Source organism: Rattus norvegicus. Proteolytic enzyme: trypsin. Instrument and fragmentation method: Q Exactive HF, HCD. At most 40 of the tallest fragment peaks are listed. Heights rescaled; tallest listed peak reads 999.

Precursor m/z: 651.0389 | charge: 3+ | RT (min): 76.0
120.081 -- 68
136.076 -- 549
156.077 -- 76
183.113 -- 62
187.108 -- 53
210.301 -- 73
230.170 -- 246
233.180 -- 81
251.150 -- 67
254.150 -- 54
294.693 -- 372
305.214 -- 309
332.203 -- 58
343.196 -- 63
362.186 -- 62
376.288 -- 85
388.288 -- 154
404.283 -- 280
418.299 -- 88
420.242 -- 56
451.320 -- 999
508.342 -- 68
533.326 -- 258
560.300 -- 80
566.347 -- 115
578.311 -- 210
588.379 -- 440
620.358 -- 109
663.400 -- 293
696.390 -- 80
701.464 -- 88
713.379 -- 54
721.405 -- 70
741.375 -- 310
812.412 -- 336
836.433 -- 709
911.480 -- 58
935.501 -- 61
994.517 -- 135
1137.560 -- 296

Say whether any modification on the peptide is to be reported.
Yes, the peptide is modified: a TMTpro tag on the N-terminus and a TMTpro tag on K12.

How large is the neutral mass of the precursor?
Multiplying (m/z − 1.00728) by 3 gives a neutral mass of 1950.095 Da.

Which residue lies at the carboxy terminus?
Lysine [K].

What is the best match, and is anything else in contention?
(+304.21)-VESTDVSDLLHK(+304.21)
Estimated confidence: confident
Could also be: none in contention

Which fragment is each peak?
451.320 y1 | 836.433 b5 | 588.379 y2 | 294.693 y2^2 | 305.214 tag ion | 1137.560 b8 | 404.283 b1 | 533.326 b2 | 620.358 b3 | 701.464 y3 | 376.288 a1 | 721.405 b4 | 251.150 int. LH | 935.501 b6 | 187.108 int. VS